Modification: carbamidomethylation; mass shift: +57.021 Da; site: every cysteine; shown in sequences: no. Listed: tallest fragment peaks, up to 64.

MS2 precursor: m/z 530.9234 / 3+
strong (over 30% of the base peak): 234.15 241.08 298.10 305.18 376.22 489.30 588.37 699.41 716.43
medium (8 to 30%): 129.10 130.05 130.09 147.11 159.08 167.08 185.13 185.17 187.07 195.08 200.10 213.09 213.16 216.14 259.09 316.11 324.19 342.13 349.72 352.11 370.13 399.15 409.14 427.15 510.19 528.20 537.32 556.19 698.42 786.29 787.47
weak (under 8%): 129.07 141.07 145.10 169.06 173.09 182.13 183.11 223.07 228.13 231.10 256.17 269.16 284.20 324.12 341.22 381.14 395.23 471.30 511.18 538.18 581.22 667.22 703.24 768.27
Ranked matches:
1. EEEGEETAQVLAASK: 99%
Modified residues: none | Monoisotopic mass: 1589.7421 Da | Explained intensity: 78% | Protein match: Ubiquitin carboxyl-terminal hydrolase MINDY-2 (MINDY2, Q8NBR6) | Species: Homo sapiens | Measured neutral mass: 1589.748 Da | Order taken from the database: E3-E6
Fragment annotation:
m/z 129.10: y1-H2O
m/z 130.09: y1-NH3
m/z 141.07: internal-AS-H2O
m/z 145.10: internal-TA-CO
m/z 147.11: y1
m/z 159.08: internal-AS
m/z 169.06: internal-EG-H2O
m/z 173.09: internal-TA
m/z 185.13: internal-LA
m/z 185.17: internal-VL-CO
m/z 187.07: internal-EG
m/z 200.10: internal-AQ
m/z 213.16: internal-VL
m/z 216.14: y2-H2O
m/z 228.13: internal-QV
m/z 231.10: a2
m/z 234.15: y2
m/z 241.08: b2-H2O
m/z 256.17: internal-LAA
m/z 259.09: b2
m/z 284.20: internal-VLA
m/z 298.10: internal-EEG-H2O
m/z 305.18: y3
m/z 316.11: internal-EEG
m/z 341.22: internal-QVL
m/z 349.72: y7-H2O²⁺
m/z 370.13: b3-H2O
m/z 376.22: y4
m/z 427.15: b4-H2O
m/z 471.30: y5-H2O
m/z 489.30: y5
m/z 556.19: b5-H2O
m/z 588.37: y6
m/z 698.42: y7-H2O
m/z 699.41: y7-NH3
m/z 703.24: b6
m/z 716.43: y7
m/z 787.47: y8

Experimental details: Organism: Homo sapiens. Digestion: trypsin. MS2 fragmentation method: HCD.